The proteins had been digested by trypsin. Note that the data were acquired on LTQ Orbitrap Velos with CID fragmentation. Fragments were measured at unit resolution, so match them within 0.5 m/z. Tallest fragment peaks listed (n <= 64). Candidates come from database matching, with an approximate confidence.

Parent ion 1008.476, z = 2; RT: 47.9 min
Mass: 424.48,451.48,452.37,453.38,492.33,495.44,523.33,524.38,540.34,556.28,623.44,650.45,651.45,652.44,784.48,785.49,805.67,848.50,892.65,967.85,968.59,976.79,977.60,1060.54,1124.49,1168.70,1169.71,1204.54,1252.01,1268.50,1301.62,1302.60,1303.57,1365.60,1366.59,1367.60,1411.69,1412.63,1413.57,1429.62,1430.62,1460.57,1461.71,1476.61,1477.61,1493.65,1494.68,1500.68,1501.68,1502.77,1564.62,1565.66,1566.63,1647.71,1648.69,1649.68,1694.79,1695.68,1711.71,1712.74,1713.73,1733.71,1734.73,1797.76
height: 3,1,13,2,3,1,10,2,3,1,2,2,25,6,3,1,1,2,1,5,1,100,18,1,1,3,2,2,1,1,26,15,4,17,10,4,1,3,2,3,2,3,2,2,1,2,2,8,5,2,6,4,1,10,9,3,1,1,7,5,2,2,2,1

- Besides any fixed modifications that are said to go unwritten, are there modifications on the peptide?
  Yes. What should be reported: an iTRAQ 8-plex tag on the N-terminus and oxidation on M13.

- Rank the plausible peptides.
  [iTRAQ8plex]-FAQPGSFEYEYAM[Oxidation]R (confident)

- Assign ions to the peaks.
  * 651.45 = b3
* 1365.60 = y11
* 452.37 = b1
* 1366.59 = y11+i
* 523.33 = b2
* 652.44 = b3+i
* 1564.62 = y13
* 1565.66 = y13+i
* 424.48 = a1
* 1460.57 = b10
* 1168.70 = b8
* 1493.65 = y12
* 848.50 = y6
* 623.44 = a3
* 453.38 = b1+i
* 1461.71 = b10+i
* 1494.68 = y12+i
* 1169.71 = b8+i
* 524.38 = b2+i
* 556.28 = y4
* 1694.79 = b12
* 1695.68 = b12+i

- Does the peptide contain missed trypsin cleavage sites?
  No, none.

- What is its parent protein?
  Non-POU domain-containing octamer-binding protein (Nono, Q5FVM4, Rattus norvegicus), residues 262 to 275; the same sequence is also encoded elsewhere (other genes: 1).

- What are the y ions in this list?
  y4, y6, y11, y12 and y13.

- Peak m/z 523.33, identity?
  m/z 523.33 is assigned as b2, that is, the first 2 residues (FA), charge 1+.